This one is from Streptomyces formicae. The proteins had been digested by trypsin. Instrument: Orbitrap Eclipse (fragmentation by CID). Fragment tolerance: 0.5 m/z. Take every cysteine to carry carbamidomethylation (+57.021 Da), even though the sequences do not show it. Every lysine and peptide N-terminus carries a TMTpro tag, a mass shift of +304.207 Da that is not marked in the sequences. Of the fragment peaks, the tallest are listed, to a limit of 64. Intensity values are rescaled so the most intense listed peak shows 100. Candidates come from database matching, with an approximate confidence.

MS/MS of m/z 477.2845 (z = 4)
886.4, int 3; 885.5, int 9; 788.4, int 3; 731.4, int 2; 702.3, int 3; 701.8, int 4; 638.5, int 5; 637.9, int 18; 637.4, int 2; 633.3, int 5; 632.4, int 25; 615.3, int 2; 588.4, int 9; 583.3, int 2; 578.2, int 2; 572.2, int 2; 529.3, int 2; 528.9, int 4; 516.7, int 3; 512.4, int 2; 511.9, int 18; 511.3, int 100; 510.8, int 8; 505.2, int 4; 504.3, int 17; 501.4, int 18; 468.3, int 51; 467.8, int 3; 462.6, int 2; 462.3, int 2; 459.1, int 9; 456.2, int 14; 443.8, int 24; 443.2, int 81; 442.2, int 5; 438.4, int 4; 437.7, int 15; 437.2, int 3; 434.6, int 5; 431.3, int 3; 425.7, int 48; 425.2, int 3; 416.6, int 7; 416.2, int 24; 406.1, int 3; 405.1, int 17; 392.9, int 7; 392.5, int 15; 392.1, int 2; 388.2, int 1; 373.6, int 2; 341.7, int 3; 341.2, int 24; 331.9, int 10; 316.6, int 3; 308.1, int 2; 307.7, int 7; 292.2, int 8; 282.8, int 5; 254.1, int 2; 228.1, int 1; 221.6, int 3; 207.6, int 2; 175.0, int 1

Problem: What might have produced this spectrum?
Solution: HKFPGVQVTER
P(correct): 99%

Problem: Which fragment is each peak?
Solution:
405.1 → y3
406.1 → y3 M+1
425.7 → b6^3
437.7 → b2^2
442.2 → b1
443.2 → y8^2
468.3 → b7^3
501.4 → b8^3
504.3 → y4
505.2 → y4 M+1
511.3 → b3^2
588.4 → b5^2
632.4 → y5
633.3 → y5 M+1
637.9 → b6^2
731.4 → y6
788.4 → y7
885.5 → y8
886.4 → y8 M+1

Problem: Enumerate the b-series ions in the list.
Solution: b1, b2, b3, b5, b6, b7 and b8.

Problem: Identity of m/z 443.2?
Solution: The peak at m/z 443.2 is assigned to y8^2, which represents the last 8 residues (PGVQVTER), charge 2+.

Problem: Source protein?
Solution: Universal stress protein family (KY5_7212c, A0A291QK80), residues 219 to 229.

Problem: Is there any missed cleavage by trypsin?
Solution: 1 (after K2).